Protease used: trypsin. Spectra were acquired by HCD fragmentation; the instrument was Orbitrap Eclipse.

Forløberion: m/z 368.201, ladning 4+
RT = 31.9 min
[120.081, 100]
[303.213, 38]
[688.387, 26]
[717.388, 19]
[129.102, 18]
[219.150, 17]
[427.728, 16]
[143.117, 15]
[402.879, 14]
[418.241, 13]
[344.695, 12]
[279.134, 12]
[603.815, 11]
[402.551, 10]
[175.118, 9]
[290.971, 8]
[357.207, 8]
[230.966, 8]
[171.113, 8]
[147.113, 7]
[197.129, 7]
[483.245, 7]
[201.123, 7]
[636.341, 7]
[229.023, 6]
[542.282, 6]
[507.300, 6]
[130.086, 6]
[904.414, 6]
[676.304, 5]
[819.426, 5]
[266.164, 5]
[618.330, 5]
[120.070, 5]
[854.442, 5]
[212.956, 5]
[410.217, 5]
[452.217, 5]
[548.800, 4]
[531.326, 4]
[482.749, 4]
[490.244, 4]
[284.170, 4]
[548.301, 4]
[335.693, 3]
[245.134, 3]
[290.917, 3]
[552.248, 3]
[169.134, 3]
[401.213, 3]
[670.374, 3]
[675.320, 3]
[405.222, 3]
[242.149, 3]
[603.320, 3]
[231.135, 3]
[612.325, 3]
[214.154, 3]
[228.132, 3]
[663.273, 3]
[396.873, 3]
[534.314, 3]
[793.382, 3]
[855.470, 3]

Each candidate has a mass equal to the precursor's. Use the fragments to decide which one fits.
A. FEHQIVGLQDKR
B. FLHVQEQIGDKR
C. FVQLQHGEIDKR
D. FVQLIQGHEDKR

C = FVQLQHGEIDKR.

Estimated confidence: 0.99
Assignments: imm(F) (120.081) | y1 (175.118) | internal QL-CO (214.154) | a2 (219.150) | internal VQ (228.132) | internal QL (242.149) | y4²⁺ (266.164) | y2 (303.213) | y3-NH3 (401.213) | y3 (418.241) | y7²⁺ (427.728) | y8-H2O²⁺ (482.749) | y8-NH3²⁺ (483.245) | y4 (531.326) | y9²⁺ (548.301) | y9²⁺ M+1 (548.800) | y10-H2O²⁺ (603.320) | y10-NH3²⁺ (603.815) | y10²⁺ (612.325) | y6 (717.388) | y7 (854.442)